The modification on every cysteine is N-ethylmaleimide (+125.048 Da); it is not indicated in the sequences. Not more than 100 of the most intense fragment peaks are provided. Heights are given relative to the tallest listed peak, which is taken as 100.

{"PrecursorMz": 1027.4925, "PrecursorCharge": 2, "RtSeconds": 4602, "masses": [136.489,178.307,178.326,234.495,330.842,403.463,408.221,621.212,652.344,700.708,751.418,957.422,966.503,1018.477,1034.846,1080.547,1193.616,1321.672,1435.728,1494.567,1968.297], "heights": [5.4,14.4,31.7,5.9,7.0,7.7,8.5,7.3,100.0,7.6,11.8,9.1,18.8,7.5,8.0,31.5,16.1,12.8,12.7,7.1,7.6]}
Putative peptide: LNCYNQLNSQVPFGGFK
Assignment confidence: very high, 99%
Mods: only the fixed ones; Chemical formula: C93H136N24O27S; Calculated mass: 2052.9727 Da; Error: -1.1 ppm; Share of listed intensity explained: 68%; Bond coverage: 8 of 16
Explained peaks: y4 (408.221), y6 (652.344), y7 (751.418), b7-NH3 (957.422), y9 (966.503), parent-H2O^2 (1018.477), y10 (1080.547), y11 (1193.616), y12 (1321.672), y13 (1435.728)

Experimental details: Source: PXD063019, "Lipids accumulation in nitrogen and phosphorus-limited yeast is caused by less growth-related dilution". The study's record names Yarrowia lipolytica and Rhodotorula toruloides. The sample: strain: IFO0880; material: cells; method: label-free data-dependent acquisition, Orbitrap Fusion Lumos. enzyme=trypsin. Fragmentation was carried out by HCD.